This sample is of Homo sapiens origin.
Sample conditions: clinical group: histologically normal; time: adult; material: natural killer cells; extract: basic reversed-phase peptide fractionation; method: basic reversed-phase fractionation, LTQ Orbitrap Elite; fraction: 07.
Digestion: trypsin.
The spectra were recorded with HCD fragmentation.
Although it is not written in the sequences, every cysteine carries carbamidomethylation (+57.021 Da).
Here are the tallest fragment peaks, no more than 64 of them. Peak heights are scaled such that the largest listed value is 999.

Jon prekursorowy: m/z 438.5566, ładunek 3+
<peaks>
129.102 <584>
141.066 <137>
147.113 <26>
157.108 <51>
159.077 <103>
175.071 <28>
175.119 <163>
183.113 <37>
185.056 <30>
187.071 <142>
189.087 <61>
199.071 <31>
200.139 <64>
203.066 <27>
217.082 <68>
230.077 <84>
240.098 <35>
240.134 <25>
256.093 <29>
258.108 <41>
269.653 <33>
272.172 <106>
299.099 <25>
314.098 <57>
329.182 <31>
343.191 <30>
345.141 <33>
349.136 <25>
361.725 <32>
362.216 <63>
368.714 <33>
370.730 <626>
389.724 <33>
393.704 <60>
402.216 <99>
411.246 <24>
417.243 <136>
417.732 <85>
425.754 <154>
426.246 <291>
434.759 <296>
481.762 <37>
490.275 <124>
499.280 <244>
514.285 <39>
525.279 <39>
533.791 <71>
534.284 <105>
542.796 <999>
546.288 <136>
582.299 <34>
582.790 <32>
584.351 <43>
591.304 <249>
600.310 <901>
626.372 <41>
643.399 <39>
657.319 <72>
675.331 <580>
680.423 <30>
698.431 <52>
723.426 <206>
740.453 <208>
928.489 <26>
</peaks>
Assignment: [Carbamyl]-ADSEQPSKRPR
Confidence: 99%
Chemical formula: C52H88N20O20 | Calculated mass: 1312.6484 Da | Error: -0.3 ppm | Explained intensity: 65% | Protein: Deoxynucleoside triphosphate triphosphohydrolase SAMHD1 (SAMHD1, Q9Y3Z3) | Location: 4-14 | Observed mass: 1312.648 Da
Assigned peaks:
<peaks>
129.102 <584> <unassigned>
141.066 <137> <unassigned>
147.113 <26> <unassigned>
157.108 <51> <y1-H2O>
159.077 <103> <unassigned>
175.071 <28> <DS-CO internal>
175.119 <163> <y1>
183.113 <37> <unassigned>
185.056 <30> <DS-H2O internal>
187.071 <142> <unassigned>
189.087 <61> <SE-CO internal>
199.071 <31> <SE-H2O internal>
200.139 <64> <unassigned>
203.066 <27> <DS internal>
217.082 <68> <SE internal>
230.077 <84> <b2>
240.098 <35> <EQ-H2O internal>
240.134 <25> <unassigned>
256.093 <29> <unassigned>
258.108 <41> <EQ internal>
269.653 <33> <unassigned>
272.172 <106> <y2>
299.099 <25> <b3-H2O>
314.098 <57> <unassigned>
329.182 <31> <unassigned>
343.191 <30> <unassigned>
345.141 <33> <SEQ internal>
349.136 <25> <unassigned>
361.725 <32> <y6-H2O++>
362.216 <63> <y6-NH3++>
368.714 <33> <unassigned>
370.730 <626> <y6++>
389.724 <33> <unassigned>
393.704 <60> <unassigned>
402.216 <99> <unassigned>
411.246 <24> <y3-NH3>
417.243 <136> <unassigned>
417.732 <85> <unassigned>
425.754 <154> <y7-H2O++>
426.246 <291> <y7-NH3++>
434.759 <296> <y7++>
481.762 <37> <unassigned>
490.275 <124> <y8-H2O++>
499.280 <244> <y8++>
514.285 <39> <unassigned>
525.279 <39> <unassigned>
533.791 <71> <y9-H2O++>
534.284 <105> <y9-NH3++>
542.796 <999> <y9++>
546.288 <136> <unassigned>
582.299 <34> <unassigned>
582.790 <32> <unassigned>
584.351 <43> <unassigned>
591.304 <249> <y10-H2O++>
600.310 <901> <y10++>
626.372 <41> <y5-NH3>
643.399 <39> <y5>
657.319 <72> <unassigned>
675.331 <580> <unassigned>
680.423 <30> <unassigned>
698.431 <52> <unassigned>
723.426 <206> <y6-NH3>
740.453 <208> <y6>
928.489 <26> <unassigned>
</peaks>